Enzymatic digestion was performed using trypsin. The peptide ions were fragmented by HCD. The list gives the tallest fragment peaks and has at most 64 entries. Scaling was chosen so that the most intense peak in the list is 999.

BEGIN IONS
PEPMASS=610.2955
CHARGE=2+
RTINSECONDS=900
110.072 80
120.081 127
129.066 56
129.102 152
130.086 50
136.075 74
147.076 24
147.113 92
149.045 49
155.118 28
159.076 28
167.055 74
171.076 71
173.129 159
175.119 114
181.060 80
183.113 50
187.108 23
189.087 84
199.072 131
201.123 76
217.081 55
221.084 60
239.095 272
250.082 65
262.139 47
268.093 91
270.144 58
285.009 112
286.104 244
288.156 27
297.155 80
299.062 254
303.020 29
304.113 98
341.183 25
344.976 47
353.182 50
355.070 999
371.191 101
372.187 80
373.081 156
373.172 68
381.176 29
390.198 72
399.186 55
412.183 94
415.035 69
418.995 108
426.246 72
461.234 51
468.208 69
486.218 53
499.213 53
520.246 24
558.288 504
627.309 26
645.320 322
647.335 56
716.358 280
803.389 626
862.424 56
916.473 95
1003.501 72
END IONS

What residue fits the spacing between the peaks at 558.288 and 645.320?
The peaks are 87.032 apart, matching serine (S) with residue mass 87.032.

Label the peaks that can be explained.
147.113  y1 +K
262.139  y2 +D
390.198  y3 +Q
461.234  y4 +A
558.288  y5 +P
645.320  y6 +S
716.358  y7 +A
803.389  y8 +S
916.473  y9 +L
1003.501  y10 +S
217.081  b2 +ES
304.113  b3 +S
129.102  y1-18
130.086  y1-17
372.187  y3-18
373.172  y3-17
627.309  y6-18
199.072  b2-18
286.104  b3-18
399.186  b4-18
486.218  b5-18
189.087  a2
159.076  int. SA
173.129  int. SL-28
183.113  int. SL-18
201.123  int. SL
270.144  int. SSL-18
288.156  int. SSL
297.155  int. PAQ
412.183  int. PAQD

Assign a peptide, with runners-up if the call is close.
ESSLSASPAQDK
Chance of being right: 99%
Close rivals: nothing close

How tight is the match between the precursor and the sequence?
The theoretical m/z is 610.2937, which gives an error of +3.0 ppm.

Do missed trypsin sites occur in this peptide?
Count: 0.

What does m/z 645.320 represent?
The peak at m/z 645.320 comes from y6, that is, the last 6 residues (SPAQDK), charge 1+.

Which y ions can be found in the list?
y1, y2, y3, y4, y5, y6, y7, y8, y9 and y10.